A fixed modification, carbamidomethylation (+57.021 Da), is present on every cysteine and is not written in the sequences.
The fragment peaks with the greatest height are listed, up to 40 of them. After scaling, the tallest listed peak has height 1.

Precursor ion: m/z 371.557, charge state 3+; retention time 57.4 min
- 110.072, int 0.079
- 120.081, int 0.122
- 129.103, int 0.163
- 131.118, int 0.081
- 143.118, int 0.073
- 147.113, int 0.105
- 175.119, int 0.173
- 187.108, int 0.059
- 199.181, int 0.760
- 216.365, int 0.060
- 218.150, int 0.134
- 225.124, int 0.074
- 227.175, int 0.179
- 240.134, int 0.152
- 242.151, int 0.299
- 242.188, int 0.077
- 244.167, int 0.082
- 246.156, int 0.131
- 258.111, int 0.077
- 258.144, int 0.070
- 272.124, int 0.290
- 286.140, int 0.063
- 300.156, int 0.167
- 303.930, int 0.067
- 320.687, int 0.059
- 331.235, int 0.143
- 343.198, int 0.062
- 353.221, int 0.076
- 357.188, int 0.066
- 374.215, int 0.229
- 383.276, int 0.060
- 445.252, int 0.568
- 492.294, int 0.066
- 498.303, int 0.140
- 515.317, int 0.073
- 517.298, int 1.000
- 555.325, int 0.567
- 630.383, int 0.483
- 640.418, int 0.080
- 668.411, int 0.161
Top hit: RLLDGLAQAR
Confidence: 99%
Modifications: none; Chemical formula: C47H85N17O14; Theoretical neutral mass: 1111.6462 Da; From protein: 1-phosphatidylinositol 4,5-bisphosphate phosphodiesterase beta-3 (Plcb3, P51432); Protein's organism: Mus musculus; Neutral mass: 1111.649 Da; Residues the ladder does not order: R1-L3
Assignments:
- 110.072, int 0.079 ?
- 120.081, int 0.122 ?
- 129.103, int 0.163 ?
- 131.118, int 0.081 ?
- 143.118, int 0.073 ?
- 147.113, int 0.105 ?
- 175.119, int 0.173 y1
- 187.108, int 0.059 ?
- 199.181, int 0.760 ?
- 216.365, int 0.060 ?
- 218.150, int 0.134 ?
- 225.124, int 0.074 ?
- 227.175, int 0.179 ?
- 240.134, int 0.152 ?
- 242.151, int 0.299 internal-GLA
- 242.188, int 0.077 ?
- 244.167, int 0.082 ?
- 246.156, int 0.131 y2
- 258.111, int 0.077 ?
- 258.144, int 0.070 ?
- 272.124, int 0.290 ?
- 286.140, int 0.063 internal-LDG
- 300.156, int 0.167 ?
- 303.930, int 0.067 ?
- 320.687, int 0.059 ?
- 331.235, int 0.143 ?
- 343.198, int 0.062 ?
- 353.221, int 0.076 ?
- 357.188, int 0.066 y3-NH3
- 374.215, int 0.229 y3
- 383.276, int 0.060 b3
- 445.252, int 0.568 y4
- 492.294, int 0.066 ?
- 498.303, int 0.140 b4
- 515.317, int 0.073 ?
- 517.298, int 1.000 ?
- 555.325, int 0.567 b5
- 630.383, int 0.483 ?
- 640.418, int 0.080 a6
- 668.411, int 0.161 b6

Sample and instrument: The biological source of the sample is Mus musculus. Proteins were digested with trypsin. The fragmentation method was HCD, and the measurements were made on Q Exactive HF-X.